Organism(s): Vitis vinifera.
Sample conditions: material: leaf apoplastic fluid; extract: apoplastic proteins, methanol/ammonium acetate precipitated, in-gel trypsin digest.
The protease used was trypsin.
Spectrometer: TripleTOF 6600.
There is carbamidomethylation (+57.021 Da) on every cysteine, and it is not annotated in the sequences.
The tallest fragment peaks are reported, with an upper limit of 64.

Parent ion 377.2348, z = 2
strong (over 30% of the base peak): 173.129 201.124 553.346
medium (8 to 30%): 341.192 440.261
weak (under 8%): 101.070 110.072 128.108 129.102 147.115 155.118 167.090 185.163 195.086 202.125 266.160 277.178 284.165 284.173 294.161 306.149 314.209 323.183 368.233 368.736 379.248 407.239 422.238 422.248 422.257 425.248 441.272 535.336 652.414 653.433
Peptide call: TVIVGHK
How sure: confident, 99%
Competing matches: none
Mods: none
Theoretical neutral mass: 752.4545 Da
Mass error: +0.8 ppm
Intensity explained: 90%
Cleavages seen: 6 of 6
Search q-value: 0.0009
What each peak is:
imm H 110.072
y(1)-18 129.102
y(1) 147.115
int(GH-28) 167.090
a(2) 173.129
int(GH) 195.086
b(2) 201.124
b(2) 13C 202.125
y(2)-18 266.160
y(5)(2+) 277.178
y(2) 284.173
int(VGH) 294.161
b(3) 314.209
y(3)-18 323.183
y(3) 341.192
parent-18(2+) 368.233
int(IVGH) 407.239
y(4)-18 422.248
y(4) 440.261
y(4) 13C 441.272
y(5) 553.346
y(6) 652.414